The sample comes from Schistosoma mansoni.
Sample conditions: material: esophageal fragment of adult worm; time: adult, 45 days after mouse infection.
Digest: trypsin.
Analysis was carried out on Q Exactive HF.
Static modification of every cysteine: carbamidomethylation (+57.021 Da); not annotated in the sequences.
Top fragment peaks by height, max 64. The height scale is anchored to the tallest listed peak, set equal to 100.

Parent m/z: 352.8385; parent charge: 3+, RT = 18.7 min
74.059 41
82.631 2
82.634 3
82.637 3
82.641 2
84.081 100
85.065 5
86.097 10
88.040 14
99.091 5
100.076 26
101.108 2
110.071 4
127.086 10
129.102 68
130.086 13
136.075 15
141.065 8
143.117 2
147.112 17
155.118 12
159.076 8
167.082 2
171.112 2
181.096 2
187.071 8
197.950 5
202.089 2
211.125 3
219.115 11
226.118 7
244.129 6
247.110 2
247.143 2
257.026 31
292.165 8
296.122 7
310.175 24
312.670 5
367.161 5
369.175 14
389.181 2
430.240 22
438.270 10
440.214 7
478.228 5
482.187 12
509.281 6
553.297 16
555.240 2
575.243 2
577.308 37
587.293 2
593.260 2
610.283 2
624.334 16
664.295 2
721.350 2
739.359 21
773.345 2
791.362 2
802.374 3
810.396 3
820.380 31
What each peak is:
* 147.112 = y1
* 74.059 = y1++
* 310.175 = y2
* 438.270 = y3
* 553.297 = y4
* 624.334 = y5
* 312.670 = y5++
* 739.359 = y6
* 810.396 = y7
* 247.110 = b2
* 129.102 = y1-H2O
* 130.086 = y1-NH3
* 292.165 = y2-H2O
* 211.125 = y3-NH3++
* 721.350 = y6-H2O
* 369.175 = b4-CH4SO
* 440.214 = b5-CH4SO
* 555.240 = b6-CH4SO
* 219.115 = a2
* 478.228 = internal ADKY
* 84.081 = immonium K-NH3
* 88.040 = immonium D
* 101.108 = immonium K
* 136.075 = immonium Y
Best candidate: M[Oxidation]VADADKYK, confident
Mods: oxidation on M1
Molecular formula: C45H73N11O16S
Calculated mass: 1055.4957 Da
Error: -2.0 ppm
Explained intensity: 58%
Bonds covered: 7 of 8
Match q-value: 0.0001
Neutral mass: 1055.494 Da